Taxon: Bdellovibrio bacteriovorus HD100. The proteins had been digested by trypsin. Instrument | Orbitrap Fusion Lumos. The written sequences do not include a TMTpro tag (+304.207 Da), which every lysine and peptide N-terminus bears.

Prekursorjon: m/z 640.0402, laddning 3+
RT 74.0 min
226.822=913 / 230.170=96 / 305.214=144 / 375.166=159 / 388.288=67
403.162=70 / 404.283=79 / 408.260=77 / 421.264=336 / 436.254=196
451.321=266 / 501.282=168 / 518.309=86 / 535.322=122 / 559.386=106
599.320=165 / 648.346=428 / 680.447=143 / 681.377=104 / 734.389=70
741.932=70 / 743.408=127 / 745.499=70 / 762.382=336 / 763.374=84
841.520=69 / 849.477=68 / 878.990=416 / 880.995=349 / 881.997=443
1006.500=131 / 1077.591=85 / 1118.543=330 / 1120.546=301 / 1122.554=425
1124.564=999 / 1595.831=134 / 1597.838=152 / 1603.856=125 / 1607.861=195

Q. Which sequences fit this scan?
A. MVQSVLDAYRK - confident

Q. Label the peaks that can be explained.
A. 305.214 = tag ion | 408.260 = a(1) | 421.264 = y(4) 2+ | 436.254 = b(1) | 451.321 = y(1) | 535.322 = b(2) | 741.932 = y(10) 2+ | 841.520 = y(4) | 849.477 = b(5) | 1077.591 = b(7)